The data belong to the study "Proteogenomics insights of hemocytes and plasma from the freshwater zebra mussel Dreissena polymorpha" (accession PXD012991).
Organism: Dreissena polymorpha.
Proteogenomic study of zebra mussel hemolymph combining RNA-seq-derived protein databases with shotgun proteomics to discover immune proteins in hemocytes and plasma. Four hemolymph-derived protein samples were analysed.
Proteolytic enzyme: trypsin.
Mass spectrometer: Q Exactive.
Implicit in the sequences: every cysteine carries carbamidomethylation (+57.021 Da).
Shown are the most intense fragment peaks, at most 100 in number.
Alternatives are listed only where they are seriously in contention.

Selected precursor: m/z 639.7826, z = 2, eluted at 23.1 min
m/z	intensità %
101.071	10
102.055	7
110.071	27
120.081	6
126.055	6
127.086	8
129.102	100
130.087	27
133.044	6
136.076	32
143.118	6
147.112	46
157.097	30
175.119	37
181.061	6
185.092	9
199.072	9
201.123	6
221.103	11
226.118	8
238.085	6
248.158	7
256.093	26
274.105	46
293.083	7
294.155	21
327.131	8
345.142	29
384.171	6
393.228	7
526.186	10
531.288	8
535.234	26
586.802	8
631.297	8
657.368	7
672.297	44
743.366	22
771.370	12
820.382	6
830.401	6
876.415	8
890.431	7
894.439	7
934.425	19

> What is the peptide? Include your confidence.
(ac)-SSGAYVHSDADK, probability 0.99

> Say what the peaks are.
102.055 a1, 110.071 imm H, 129.102 y1-H2O, 130.087 y1-NH3, 136.076 imm Y, 147.112 y1, 199.072 b2-H2O, 256.093 b3-H2O, 274.105 b3, 327.131 b4-H2O, 345.142 b4, 535.234 y5, 672.297 y6, 771.370 y7, 934.425 y8

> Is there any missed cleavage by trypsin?
None were missed.

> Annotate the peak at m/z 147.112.
What appears at m/z 147.112 is y1, namely the last residue (K), charge 1+.

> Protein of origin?
Alpha-1,4 glucan phosphorylase (DPMN_089212, A0A9D4KVJ3), residues 2 to 13; number of other genes with the same peptide: 1.